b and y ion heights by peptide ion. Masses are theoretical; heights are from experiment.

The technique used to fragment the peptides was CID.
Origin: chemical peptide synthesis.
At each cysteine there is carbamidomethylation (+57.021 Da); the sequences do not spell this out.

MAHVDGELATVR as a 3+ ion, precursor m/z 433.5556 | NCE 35
170.5755 = 1 (b3^2+)
175.1190 = 4 (y1)
188.1212 = 2 (y3^2+)
203.0849 = 1 (b2)
220.1097 = 1 (b4^2+)
223.6397 = 11 (y4^2+)
274.1874 = 13 (y2)
277.6232 = 2 (b5^2+)
280.1818 = 31 (y5^2+)
306.1339 = 1 (b6^2+)
340.1438 = 2 (b3)
344.7030 = 1 (y6^2+)
370.6552 = 40 (b7^2+)
373.2138 = 1 (y7^2+)
375.2350 = 75 (y3)
427.1973 = 3 (b8^2+)
430.7273 = 1 (y8^2+)
439.2122 = 3 (b4)
446.2722 = 100 (y4)
462.7158 = 49 (b9^2+)
480.2614 = 2 (y9^2+)
513.2397 = 10 (b10^2+)
548.7909 = 1 (y10^2+)
554.2391 = 11 (b5)
559.3562 = 16 (y5)
562.7739 = 1 (b11^2+)
584.3094 = 5 (y11^2+)
611.2606 = 4 (b6)
688.3988 = 1 (y6)
740.3032 = 60 (b7)
745.4203 = 1 (y7)
853.3873 = 13 (b8)
860.4472 = 1 (y8)
924.4244 = 1 (b9)
1025.4720 = 1 (b10)

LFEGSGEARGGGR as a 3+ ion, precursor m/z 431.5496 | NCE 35
145.0846 = 1 (y3^2+)
173.5953 = 1 (y4^2+)
175.1190 = 1 (y1)
251.6459 = 1 (y5^2+)
261.1598 = 20 (b2)
287.1644 = 4 (y6^2+)
289.1619 = 1 (y3)
346.1833 = 1 (y4)
351.6857 = 1 (y7^2+)
380.1964 = 3 (y8^2+)
390.2024 = 5 (b3)
423.7125 = 3 (y9^2+)
447.2238 = 1 (b4)
452.2232 = 36 (y10^2+)
474.2327 = 1 (b9^2+)
502.2845 = 1 (y5)
516.7445 = 100 (y11^2+)
531.2542 = 1 (b11^2+)
534.2559 = 1 (b5)
559.7649 = 1 (b12^2+)
573.3216 = 1 (y6)
590.2787 = 21 (y12^2+)
702.3641 = 1 (y7)
720.3199 = 1 (b7)
759.3856 = 1 (y8)
791.3570 = 1 (b8)
903.4391 = 1 (y10)
947.4581 = 1 (b9)
1004.4796 = 1 (b10)

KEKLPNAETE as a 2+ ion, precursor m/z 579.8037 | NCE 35
249.1081 = 32 (y2)
258.1448 = 9 (b2)
378.1507 = 3 (y3)
386.2398 = 13 (b3)
391.2320 = 2 (b7^2+)
449.1878 = 4 (y4)
451.2349 = 1 (y8^2+)
455.7533 = 22 (b8^2+)
499.3239 = 63 (b4)
506.2771 = 39 (b9^2+)
515.7562 = 2 (y9^2+)
563.2308 = 12 (y5)
596.3766 = 3 (b5)
660.2835 = 100 (y6)
710.4196 = 11 (b6)
773.3676 = 25 (y7)
781.4567 = 21 (b7)
901.4625 = 20 (y8)
910.4993 = 66 (b8)
1011.5469 = 7 (b9)
1030.5051 = 38 (y9)

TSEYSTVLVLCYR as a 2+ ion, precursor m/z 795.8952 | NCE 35
318.1296 = 3 (b3)
338.1823 = 9 (y2)
412.2284 = 1 (y6^2+)
481.1929 = 7 (b4)
498.2129 = 76 (y3)
512.2864 = 1 (y8^2+)
555.8024 = 1 (y9^2+)
568.2249 = 3 (b5)
611.2970 = 100 (y4)
637.3341 = 2 (y10^2+)
669.2726 = 4 (b6)
701.8554 = 3 (y11^2+)
710.3654 = 62 (y5)
745.3714 = 2 (y12^2+)
768.3410 = 23 (b7)
823.4495 = 95 (y6)
881.4251 = 14 (b8)
922.5179 = 20 (y7)
980.4935 = 30 (b9)
1023.5656 = 15 (y8)
1093.5775 = 21 (b10)
1110.5975 = 21 (y9)
1253.6083 = 5 (b11)
1273.6609 = 8 (y10)
1402.7035 = 2 (y11)
1416.6715 = 2 (b12)

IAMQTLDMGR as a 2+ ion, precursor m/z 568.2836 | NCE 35
175.1190 = 1 (y1)
185.1284 = 7 (b2)
232.1404 = 4 (y2)
296.1496 = 1 (y5^2+)
316.1689 = 6 (b3)
363.1809 = 12 (y3)
410.7027 = 4 (y7^2+)
444.2275 = 14 (b4)
476.2230 = 100 (y8^2+)
478.2079 = 21 (y4)
511.7415 = 12 (y9^2+)
545.2752 = 17 (b5)
591.2919 = 48 (y5)
658.3593 = 8 (b6)
692.3396 = 62 (y6)
773.3862 = 7 (b7)
820.3982 = 31 (y7)
904.4267 = 3 (b8)
951.4387 = 19 (y8)
961.4482 = 1 (b9)
1022.4758 = 6 (y9)

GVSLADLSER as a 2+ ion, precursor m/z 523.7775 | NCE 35
157.0972 = 5 (b2)
175.1190 = 10 (y1)
244.1292 = 14 (b3)
304.1616 = 19 (y2)
310.1559 = 1 (y5^2+)
345.6745 = 1 (y6^2+)
357.2133 = 13 (b4)
391.1936 = 46 (y3)
402.2165 = 3 (y7^2+)
428.2504 = 30 (b5)
445.7325 = 68 (y8^2+)
495.2667 = 3 (y9^2+)
504.2776 = 19 (y4)
543.2773 = 9 (b6)
619.3046 = 79 (y5)
656.3614 = 26 (b7)
690.3417 = 100 (y6)
743.3934 = 11 (b8)
803.4258 = 17 (y7)
872.4360 = 7 (b9)
890.4578 = 52 (y8)

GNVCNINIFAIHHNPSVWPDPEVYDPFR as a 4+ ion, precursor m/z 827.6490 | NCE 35
271.1401 = 2 (b3)
322.1874 = 1 (y2)
349.1689 = 2 (y5^2+)
419.2401 = 28 (y3)
431.1707 = 4 (b4)
463.2243 = 1 (y7^2+)
497.5822 = 2 (b13^3+)
511.7507 = 68 (y8^2+)
534.2671 = 15 (y4)
535.5966 = 4 (b14^3+)
545.2137 = 1 (b5)
567.9474 = 3 (b15^3+)
569.2642 = 3 (y9^2+)
596.9581 = 4 (b16^3+)
617.7906 = 51 (y10^2+)
658.2977 = 4 (b6)
677.3403 = 7 (b12^2+)
692.0074 = 12 (b18^3+)
697.3304 = 52 (y5)
697.9939 = 20 (y17^3+)
710.8303 = 20 (y11^2+)
724.3583 = 6 (b19^3+)
735.6886 = 10 (y18^3+)
760.3644 = 8 (y12^2+)
762.7006 = 31 (b20^3+)
772.3406 = 4 (b7)
795.0515 = 12 (b21^3+)
796.3988 = 31 (y6)
802.8912 = 10 (b14^2+)
803.8804 = 10 (y13^2+)
808.3904 = 7 (y20^3+)
838.0657 = 9 (b22^3+)
846.0851 = 2 (y21^3+)
851.4175 = 3 (b15^2+)
852.4069 = 4 (y14^2+)
871.0886 = 32 (b23^3+)
884.0994 = 8 (y22^3+)
885.4247 = 3 (b8)
894.9335 = 3 (b16^2+)
909.4283 = 3 (y15^2+)
921.7941 = 5 (y23^3+)
925.4414 = 11 (y7)
925.4430 = 11 (b24^3+)
944.4678 = 29 (b17^2+)
959.8084 = 12 (y24^3+)
963.7853 = 23 (b25^3+)
977.9578 = 3 (y16^2+)
1013.1520 = 64 (y25^3+)
1022.4942 = 34 (y8)
1032.4932 = 3 (b9)
1037.5074 = 94 (b18^2+)
1045.1591 = 2 (b27^3+)
1046.1748 = 23 (y26^3+)
1046.4872 = 23 (y17^2+)
1103.5303 = 2 (b10)
1137.5211 = 6 (y9)
1138.5479 = 5 (y19^2+)
1143.5472 = 100 (b20^2+)
1192.0736 = 2 (b21^2+)
1216.6143 = 1 (b11)
1234.5739 = 19 (y10)
1256.5950 = 19 (b22^2+)
1268.6240 = 1 (y21^2+)
1306.1292 = 7 (b23^2+)
1325.6455 = 1 (y22^2+)
1353.6732 = 1 (b12)
1387.6609 = 1 (b24^2+)
1420.6532 = 1 (y11)
1445.1743 = 1 (b25^2+)
1490.7322 = 1 (b13)
1568.7585 = 1 (y26^2+)
1604.7750 = 1 (b14)

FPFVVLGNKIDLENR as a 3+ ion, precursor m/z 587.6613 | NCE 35
175.1190 = 1 (y1)
209.6059 = 1 (y3^2+)
245.1284 = 8 (b2)
266.1479 = 1 (y4^2+)
289.1619 = 6 (y2)
380.2034 = 2 (y6^2+)
392.1969 = 4 (b3)
418.2045 = 3 (y3)
444.2509 = 3 (y7^2+)
491.2653 = 6 (b4)
501.2724 = 5 (y8^2+)
501.7922 = 5 (b9^2+)
529.7831 = 25 (y9^2+)
531.2885 = 12 (y4)
558.3342 = 8 (b10^2+)
586.3251 = 1 (y10^2+)
590.3337 = 1 (b5)
615.8477 = 4 (b11^2+)
635.8593 = 32 (y11^2+)
646.3155 = 27 (y5)
672.3897 = 1 (b12^2+)
685.3936 = 21 (y12^2+)
703.4178 = 6 (b6)
736.9110 = 2 (b13^2+)
758.9277 = 100 (y13^2+)
759.3995 = 100 (y6)
760.4392 = 8 (b7)
793.9325 = 1 (b14^2+)
807.4541 = 20 (y14^2+)
874.4822 = 2 (b8)
887.4945 = 1 (y7)
1001.5374 = 1 (y8)
1002.5771 = 4 (b9)
1058.5588 = 1 (y9)
1115.6611 = 1 (b10)
1171.6429 = 1 (y10)
1230.6881 = 1 (b11)
1270.7114 = 1 (y11)
1343.7722 = 1 (b12)
1369.7798 = 1 (y12)
1472.8148 = 1 (b13)

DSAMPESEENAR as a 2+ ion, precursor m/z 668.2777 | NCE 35
203.0663 = 1 (b2)
246.1561 = 1 (y2)
274.1034 = 15 (b3)
353.1617 = 1 (y6^2+)
360.1990 = 4 (y3)
405.1439 = 15 (b4)
466.2094 = 20 (y8^2+)
489.2416 = 2 (y4)
502.1966 = 1 (b5)
531.7297 = 12 (y9^2+)
567.2482 = 4 (y10^2+)
610.7642 = 11 (y11^2+)
618.2842 = 3 (y5)
631.2392 = 6 (b6)
705.3162 = 4 (y6)
718.2712 = 1 (b7)
834.3588 = 2 (y7)
847.3138 = 2 (b8)
931.4116 = 100 (y8)
976.3564 = 2 (b9)
1062.4520 = 3 (y9)
1090.3993 = 1 (b10)
1133.4891 = 1 (y10)
1161.4364 = 2 (b11)
1220.5212 = 1 (y11)

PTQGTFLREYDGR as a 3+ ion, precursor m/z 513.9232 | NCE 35
174.0873 = 1 (y3^2+)
175.1190 = 2 (y1)
199.1077 = 8 (b2)
232.1404 = 21 (y2)
327.1663 = 2 (b3)
347.1674 = 1 (y3)
384.1878 = 1 (b4)
398.1908 = 4 (y6^2+)
451.2481 = 2 (b8^2+)
454.7329 = 3 (y7^2+)
485.2354 = 6 (b5)
528.2671 = 4 (y8^2+)
578.7909 = 4 (y9^2+)
597.3011 = 1 (b10^2+)
607.3016 = 43 (y10^2+)
632.3038 = 1 (b6)
639.2733 = 2 (y5)
654.8146 = 33 (b11^2+)
671.3309 = 100 (y11^2+)
683.3253 = 1 (b12^2+)
721.8548 = 61 (y12^2+)
745.3879 = 1 (b7)
795.3744 = 1 (y6)
901.4890 = 1 (b8)
908.4584 = 1 (y7)
1030.5316 = 1 (b9)
1156.5746 = 1 (y9)
1193.5950 = 1 (b10)
1213.5961 = 1 (y10)

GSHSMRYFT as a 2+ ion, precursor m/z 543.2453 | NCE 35
185.0795 = 1 (b4^2+)
267.1339 = 3 (y2)
282.1197 = 6 (b3)
328.6503 = 2 (b6^2+)
359.1731 = 1 (y5^2+)
369.1517 = 5 (b4)
402.6891 = 1 (y6^2+)
410.1819 = 12 (b7^2+)
430.1973 = 1 (y3)
471.2185 = 85 (y7^2+)
483.7162 = 100 (b8^2+)
500.1922 = 3 (b5)
514.7346 = 6 (y8^2+)
586.2984 = 6 (y4)
656.2933 = 5 (b6)
717.3389 = 15 (y5)
804.3709 = 38 (y6)
819.3566 = 7 (b7)
941.4298 = 1 (y7)
966.4250 = 5 (b8)

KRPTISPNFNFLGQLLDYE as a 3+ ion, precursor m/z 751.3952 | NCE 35
242.1555 = 1 (b4^2+)
285.2033 = 1 (b2)
298.6976 = 2 (b5^2+)
311.1237 = 14 (y2)
342.2136 = 5 (b6^2+)
382.2561 = 1 (b3)
426.1507 = 6 (y3)
447.7614 = 3 (b8^2+)
483.3038 = 1 (b4)
539.2347 = 5 (y4)
596.3879 = 4 (b5)
652.3188 = 23 (y5)
683.4199 = 2 (b6)
708.3933 = 20 (b12^2+)
736.9041 = 3 (b13^2+)
780.3774 = 2 (y6)
780.4727 = 2 (b7)
837.3989 = 11 (y7)
857.4754 = 22 (b15^2+)
894.5156 = 1 (b8)
914.0174 = 48 (b16^2+)
950.4829 = 5 (y8)
971.5309 = 77 (b17^2+)
1041.5840 = 1 (b9)
1053.0625 = 100 (b18^2+)
1062.5416 = 1 (y18^2+)
1097.5514 = 3 (y9)
1155.6270 = 1 (b10)
1211.5942 = 3 (y10)
1302.6953 = 1 (b11)
1358.6627 = 1 (y11)
1415.7794 = 1 (b12)
1472.7056 = 1 (y12)
1472.8009 = 1 (b13)
1569.7584 = 1 (y13)
1656.7904 = 1 (y14)

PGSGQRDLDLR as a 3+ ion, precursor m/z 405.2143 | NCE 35
155.0815 = 2 (b2)
175.1190 = 2 (y1)
202.1186 = 1 (y3^2+)
242.1135 = 2 (b3)
288.2030 = 65 (y2)
292.1510 = 1 (b6^2+)
299.1350 = 1 (b4)
316.1741 = 1 (y5^2+)
349.6645 = 4 (b7^2+)
406.2065 = 1 (b8^2+)
427.1936 = 1 (b5)
458.2540 = 1 (y7^2+)
463.7200 = 100 (b9^2+)
486.7647 = 3 (y8^2+)
516.3140 = 2 (y4)
520.2620 = 1 (b10^2+)
558.7914 = 21 (y10^2+)
583.2947 = 1 (b6)
631.3409 = 1 (y5)
698.3217 = 1 (b7)
787.4421 = 1 (y6)
811.4057 = 1 (b8)
915.5007 = 1 (y7)
926.4326 = 1 (b9)

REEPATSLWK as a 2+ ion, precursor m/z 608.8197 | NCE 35
286.1510 = 3 (b2)
292.1454 = 1 (b5^2+)
333.1921 = 27 (y2)
342.6692 = 1 (b6^2+)
386.1852 = 1 (b7^2+)
415.1936 = 19 (b3)
442.7273 = 1 (b8^2+)
446.2762 = 5 (y3)
512.2463 = 1 (b4)
530.7691 = 1 (y9^2+)
533.3082 = 6 (y4)
535.7669 = 11 (b9^2+)
583.2834 = 6 (b5)
634.3559 = 3 (y5)
684.3311 = 8 (b6)
705.3930 = 1 (y6)
771.3632 = 16 (b7)
802.4457 = 22 (y7)
884.4472 = 100 (b8)
931.4883 = 1 (y8)
1060.5310 = 3 (y9)
1070.5265 = 52 (b9)